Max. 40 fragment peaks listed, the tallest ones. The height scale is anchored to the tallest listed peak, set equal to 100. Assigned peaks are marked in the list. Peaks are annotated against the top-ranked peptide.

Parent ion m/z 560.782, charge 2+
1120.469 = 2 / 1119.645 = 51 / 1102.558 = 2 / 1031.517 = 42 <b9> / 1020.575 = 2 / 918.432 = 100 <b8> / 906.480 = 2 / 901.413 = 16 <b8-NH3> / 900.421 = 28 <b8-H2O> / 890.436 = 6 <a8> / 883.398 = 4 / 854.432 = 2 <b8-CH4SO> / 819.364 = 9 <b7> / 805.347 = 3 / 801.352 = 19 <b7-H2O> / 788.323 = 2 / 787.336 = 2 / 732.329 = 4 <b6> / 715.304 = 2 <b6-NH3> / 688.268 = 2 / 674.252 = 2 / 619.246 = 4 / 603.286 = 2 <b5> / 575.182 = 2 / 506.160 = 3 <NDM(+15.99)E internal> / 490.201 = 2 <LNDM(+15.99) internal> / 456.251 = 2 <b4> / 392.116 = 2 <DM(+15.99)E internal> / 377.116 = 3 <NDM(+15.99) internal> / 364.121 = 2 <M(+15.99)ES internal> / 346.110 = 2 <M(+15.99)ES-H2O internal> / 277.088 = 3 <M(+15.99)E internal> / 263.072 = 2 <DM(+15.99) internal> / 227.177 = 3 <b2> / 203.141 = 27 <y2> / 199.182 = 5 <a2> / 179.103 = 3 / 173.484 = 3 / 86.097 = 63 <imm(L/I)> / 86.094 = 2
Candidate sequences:
1. ILNDM(+15.99)ESVLA 0.99
PTMs: oxidation on M5 | Calculated mass: 1119.5482 Da | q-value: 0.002 | From protein: Transcriptional coactivator YAP1 (YAP1, P46937) | Location: 482-491 | Neutral mass: 1119.549 Da | Residues whose order the peaks leave open: N3-D4

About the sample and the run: The biological material was derived from Homo sapiens. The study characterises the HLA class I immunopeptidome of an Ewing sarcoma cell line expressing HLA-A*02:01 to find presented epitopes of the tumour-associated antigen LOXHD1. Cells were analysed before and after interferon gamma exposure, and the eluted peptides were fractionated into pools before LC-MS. Experimental condition: run type: fraction series; strain: SK-N-MC expressing HLA-A*02:01; material: cells; health: Ewing sarcoma; treatment: untreated; extract: HLA class I peptides (bb7.2 immunoprecipitation); fraction: 4. Data were acquired on peptides that had not been treated with a protease. Analysis was carried out on Orbitrap Fusion.